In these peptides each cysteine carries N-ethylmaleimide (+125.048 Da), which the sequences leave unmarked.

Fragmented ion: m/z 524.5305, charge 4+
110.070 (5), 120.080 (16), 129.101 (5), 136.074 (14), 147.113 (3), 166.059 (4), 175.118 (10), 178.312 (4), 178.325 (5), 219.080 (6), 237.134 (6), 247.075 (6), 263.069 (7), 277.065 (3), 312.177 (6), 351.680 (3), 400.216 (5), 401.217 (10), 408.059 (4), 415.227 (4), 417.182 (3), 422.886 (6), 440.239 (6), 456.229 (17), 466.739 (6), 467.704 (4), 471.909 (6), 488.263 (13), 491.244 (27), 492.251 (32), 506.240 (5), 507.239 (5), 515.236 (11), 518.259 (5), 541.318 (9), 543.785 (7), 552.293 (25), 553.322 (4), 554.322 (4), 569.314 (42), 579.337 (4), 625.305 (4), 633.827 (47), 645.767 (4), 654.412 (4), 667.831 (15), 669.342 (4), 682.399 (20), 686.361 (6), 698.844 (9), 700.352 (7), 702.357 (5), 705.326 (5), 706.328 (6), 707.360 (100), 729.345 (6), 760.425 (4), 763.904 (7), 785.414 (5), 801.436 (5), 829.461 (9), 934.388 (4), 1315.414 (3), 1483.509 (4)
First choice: RNANLLFYQNQHPARPR (90%)
Mods: none
Theoretical neutral mass: 2094.0984 Da
Mass error: -2.6 ppm
Intensity explained: 57%
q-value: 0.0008
Protein: BY PROTMAP: gi|472586502|gb|EMS24021.1| opioid growth factor receptor-like protein [Rhodosporidium toruloides NP11] gi|647397906|emb|CDR41317.1| RHTO0S06e00650g1_1 [Rhodosporidium toruloides] (FGENESH: predicted gene_2.27, A0A0K3C8P3)
Position in protein: 47-63
Species: Rhodotorula toruloides
Explained peaks: 110.070 [imm(H)]; 120.080 [imm(F)]; 136.074 [imm(Y)]; 175.118 [y1+]; 422.886 [y10+++]; 456.229 [b4+]; 471.909 [y11+++]; 488.263 [y8++]; 541.318 [a5+]; 543.785 [y9-NH3++]; 552.293 [y9++]; 569.314 [b5+]; 579.337 [y5-NH3+]; 625.305 [y10-NH3++]; 633.827 [y10++]; 682.399 [b6+]; 698.844 [y11-NH3++]; 707.360 [y11++]; 763.904 [y12++]; 829.461 [b7+]

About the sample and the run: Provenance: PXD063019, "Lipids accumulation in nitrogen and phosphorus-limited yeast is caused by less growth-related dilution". Species listed for the study: Yarrowia lipolytica and Rhodotorula toruloides. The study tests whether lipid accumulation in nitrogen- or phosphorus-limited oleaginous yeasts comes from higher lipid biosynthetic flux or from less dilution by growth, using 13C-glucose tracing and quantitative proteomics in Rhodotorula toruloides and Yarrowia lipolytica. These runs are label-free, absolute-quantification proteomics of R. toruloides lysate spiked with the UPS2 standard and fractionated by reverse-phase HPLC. Peptides were generated by digestion with trypsin. How were the ions fragmented? By HCD.